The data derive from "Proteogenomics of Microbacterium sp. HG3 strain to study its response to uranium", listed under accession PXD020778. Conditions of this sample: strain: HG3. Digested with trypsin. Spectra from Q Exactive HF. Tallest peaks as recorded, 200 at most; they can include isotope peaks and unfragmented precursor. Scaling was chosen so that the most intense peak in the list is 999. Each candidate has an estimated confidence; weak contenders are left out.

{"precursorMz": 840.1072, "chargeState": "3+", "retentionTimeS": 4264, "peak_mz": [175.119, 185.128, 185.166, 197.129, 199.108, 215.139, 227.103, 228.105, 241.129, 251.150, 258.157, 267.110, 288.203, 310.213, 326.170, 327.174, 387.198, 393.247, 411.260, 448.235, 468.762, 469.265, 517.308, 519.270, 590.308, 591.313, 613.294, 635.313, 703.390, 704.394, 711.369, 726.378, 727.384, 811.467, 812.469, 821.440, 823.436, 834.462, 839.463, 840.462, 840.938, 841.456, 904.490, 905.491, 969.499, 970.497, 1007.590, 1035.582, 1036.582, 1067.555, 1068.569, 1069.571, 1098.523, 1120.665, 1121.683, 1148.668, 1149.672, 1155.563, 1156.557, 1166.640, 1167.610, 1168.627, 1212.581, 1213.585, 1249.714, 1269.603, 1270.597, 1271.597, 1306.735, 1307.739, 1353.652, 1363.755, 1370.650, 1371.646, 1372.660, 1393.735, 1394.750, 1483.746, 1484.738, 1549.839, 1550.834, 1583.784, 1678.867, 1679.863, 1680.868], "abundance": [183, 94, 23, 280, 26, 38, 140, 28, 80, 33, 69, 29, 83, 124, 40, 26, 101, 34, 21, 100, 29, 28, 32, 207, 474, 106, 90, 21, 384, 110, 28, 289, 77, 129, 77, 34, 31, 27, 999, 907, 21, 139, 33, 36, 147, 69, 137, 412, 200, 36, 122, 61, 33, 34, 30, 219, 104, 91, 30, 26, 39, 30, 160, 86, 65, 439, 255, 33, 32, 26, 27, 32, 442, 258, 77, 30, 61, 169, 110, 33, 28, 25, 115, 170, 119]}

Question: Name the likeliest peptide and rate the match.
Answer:
1. TREPELLPVLTGGGEEHLAAC(+57.02)IR (high, 99%)

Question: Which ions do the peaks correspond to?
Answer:
mz,ion
175.12,y1+
185.13,int LA
197.13,int PV
199.11,int EP-CO
215.14,int LT
227.10,int EP
228.11,int EP isotope
241.13,b2-NH3+
251.15,int HL
258.16,b2+
267.11,int EH
288.20,y2+
310.21,int LPV
387.20,b3+
411.26,int PVLT
448.24,y3+
468.76,b8++
469.27,b8++ isotope
519.27,y4+
590.31,y5+
591.31,y5+ isotope
613.29,b5+
635.31,y12++
703.39,y6+
704.39,y6+ isotope
726.38,b6+
727.38,b6+ isotope
823.44,y7-NH3+
969.50,y8+
970.50,y8+ isotope
1007.59,a9+
1035.58,b9+
1036.58,b9+ isotope
1098.52,y9+
1148.67,b10+
1149.67,b10+ isotope
1155.56,y10+
1212.58,y11+
1213.59,y11+ isotope
1249.71,b11+
1269.60,y12+
1270.60,y12+ isotope
1271.60,y12+ 2nd isotope
1306.74,b12+
1307.74,b12+ isotope
1363.76,b13+
1370.65,y13+
1371.65,y13+ isotope
1372.66,y13+ 2nd isotope
1483.75,y14+
1484.74,y14+ isotope
1549.84,b15+
1550.83,b15+ isotope
1678.87,b16+
1679.86,y16+
1680.87,y16+ isotope

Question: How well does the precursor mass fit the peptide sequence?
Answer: From the calculated m/z, 840.1076, an error of -0.5 ppm follows.

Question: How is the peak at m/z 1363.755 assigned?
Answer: The peak at m/z 1363.755 is assigned to b13+, which represents the first 13 residues (TREPELLPVLTGG), charge 1+.